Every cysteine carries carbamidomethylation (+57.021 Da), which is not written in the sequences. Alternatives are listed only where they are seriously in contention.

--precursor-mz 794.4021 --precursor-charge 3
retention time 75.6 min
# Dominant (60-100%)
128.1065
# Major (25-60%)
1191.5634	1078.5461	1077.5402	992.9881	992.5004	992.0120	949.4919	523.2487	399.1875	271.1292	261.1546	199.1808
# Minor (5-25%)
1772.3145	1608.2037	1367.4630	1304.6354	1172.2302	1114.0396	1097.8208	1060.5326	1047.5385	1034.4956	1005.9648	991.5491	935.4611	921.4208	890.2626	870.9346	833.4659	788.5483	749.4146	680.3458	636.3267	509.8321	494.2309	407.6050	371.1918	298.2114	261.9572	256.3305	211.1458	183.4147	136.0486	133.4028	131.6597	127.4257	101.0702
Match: [+42.0106]-IDQLEGDHQLIQEALIFDNK (confident, 99%)
Modifications: acetylation on the N-terminus; Formula: C105H165N27O36; Calculated mass: 2380.1911 Da; Mass error: -2.8 ppm; Protein match: Alpha-actinin-1 (ACTN1, P12814); Position in protein: 685-704; Order not fixed by the main ion series: I1-D2, G6-L10, E13-A14, F17-D18, N19-K20
Fragment annotation:
261.1546,y(2) +NK
523.2487,y(4) +FD
636.3267,y(5) +I
749.4146,y(6) +L
949.4919,y(8) +EA
1077.5402,y(9) +Q
870.9346,y(15)++
935.4611,y(16)++ +E
992.0120,y(17)++ +L
271.1292,b(2) +[+42.0106]-ID
399.1875,b(3) +Q
1191.5634,b(10)
1304.6354,b(11) +I
1060.5326,y(9)-NH3
1047.5385,y(18)-NH3++
128.1065,a(1)
371.1918,a(3)
298.2114,internal ALI
494.2309,internal DHQL
101.0702,immonium Q

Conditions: The sample derives from Homo sapiens. The peptides come from proteins digested with trypsin. Tandem mass spectra were obtained by HCD.